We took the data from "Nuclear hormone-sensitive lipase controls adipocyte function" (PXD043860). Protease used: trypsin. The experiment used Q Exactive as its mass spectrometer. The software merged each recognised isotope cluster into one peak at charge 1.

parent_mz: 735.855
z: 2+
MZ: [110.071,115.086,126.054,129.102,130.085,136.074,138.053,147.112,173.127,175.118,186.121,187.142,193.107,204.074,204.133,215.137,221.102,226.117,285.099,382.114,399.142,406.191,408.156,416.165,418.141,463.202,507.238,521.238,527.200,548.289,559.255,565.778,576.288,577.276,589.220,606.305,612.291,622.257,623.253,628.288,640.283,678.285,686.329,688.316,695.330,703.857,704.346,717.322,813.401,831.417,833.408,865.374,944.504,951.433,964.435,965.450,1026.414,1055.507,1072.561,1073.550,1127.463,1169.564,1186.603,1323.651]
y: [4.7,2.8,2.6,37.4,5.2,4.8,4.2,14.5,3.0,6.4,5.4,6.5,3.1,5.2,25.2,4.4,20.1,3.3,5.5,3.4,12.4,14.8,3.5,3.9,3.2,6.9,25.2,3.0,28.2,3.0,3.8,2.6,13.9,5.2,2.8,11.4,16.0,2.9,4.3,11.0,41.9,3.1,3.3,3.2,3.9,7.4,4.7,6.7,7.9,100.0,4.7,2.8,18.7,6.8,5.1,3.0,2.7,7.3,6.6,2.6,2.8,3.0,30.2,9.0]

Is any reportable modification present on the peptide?
Yes, this peptide carries oxidation on M1.

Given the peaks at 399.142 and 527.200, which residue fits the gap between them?
The difference is 128.058, which corresponds to glutamine (Q), residue mass 128.059.

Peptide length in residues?
It contains 13 residues.

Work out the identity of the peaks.
147.112 [y1+], 204.133 [y2+], 406.191 [y4+], 507.238 [y5+], 606.305 [y6+], 831.417 [y8+], 944.504 [y9+], 1072.561 [y10+], 1186.603 [y11+], 1323.651 [y12+], 285.099 [b2+], 399.142 [b3+], 527.200 [b4+], 640.283 [b5+], 129.102 [y1-H2O+], 130.085 [y1-NH3+], 186.121 [y2-H2O+], 813.401 [y8-H2O+], 1169.564 [y11-NH3+], 221.102 [b2-CH4SO+], 382.114 [b3-NH3+], 463.202 [b4-CH4SO+], 576.288 [b5-CH4SO+], 623.253 [b5-NH3+], 612.291 [a5+], 226.117 [internal-PQ], 628.288 [internal-PQVTSD], 110.071 [H immonium]

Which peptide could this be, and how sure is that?
M[+15.9949]HNQIPQVTSDGK (confident, 99%)